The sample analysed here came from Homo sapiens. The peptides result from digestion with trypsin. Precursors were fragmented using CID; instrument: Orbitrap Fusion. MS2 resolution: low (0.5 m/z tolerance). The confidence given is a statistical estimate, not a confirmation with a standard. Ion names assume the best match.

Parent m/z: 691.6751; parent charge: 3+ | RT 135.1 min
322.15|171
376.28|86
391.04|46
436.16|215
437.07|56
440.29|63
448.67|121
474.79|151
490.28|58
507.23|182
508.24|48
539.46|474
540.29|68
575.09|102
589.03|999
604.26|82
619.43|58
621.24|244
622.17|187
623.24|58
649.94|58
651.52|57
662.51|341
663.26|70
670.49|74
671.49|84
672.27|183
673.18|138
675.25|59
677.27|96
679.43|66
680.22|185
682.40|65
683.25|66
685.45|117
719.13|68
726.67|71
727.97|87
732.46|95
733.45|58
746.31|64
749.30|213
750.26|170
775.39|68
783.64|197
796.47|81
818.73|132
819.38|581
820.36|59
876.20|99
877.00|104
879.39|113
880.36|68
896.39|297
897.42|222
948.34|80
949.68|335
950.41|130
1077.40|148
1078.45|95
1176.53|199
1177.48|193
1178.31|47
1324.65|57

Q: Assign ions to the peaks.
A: y1 (376.28) | y2 (507.23) | y9^2 (672.27) | y13^2 (879.39) | b7 (949.68) | b8^2 (539.46) | b11^2 (726.67) | y2-NH3 (490.28) | y8-H2O^2 (619.43) | y9-H2O (1324.65) | y12-H2O^2 (819.38) | b9^2 or y3-H2O (604.26) | y2 13C (508.24)

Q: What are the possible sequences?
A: (+229.16)-STLSISMEEEDDMK(+229.16), good, 95%

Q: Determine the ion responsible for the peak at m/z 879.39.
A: m/z 879.39 is due to y13^2, that is, the last 13 residues (TLSISMEEEDDMK), charge 2+.

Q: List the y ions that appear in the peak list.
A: y1, y2, y9 and y13.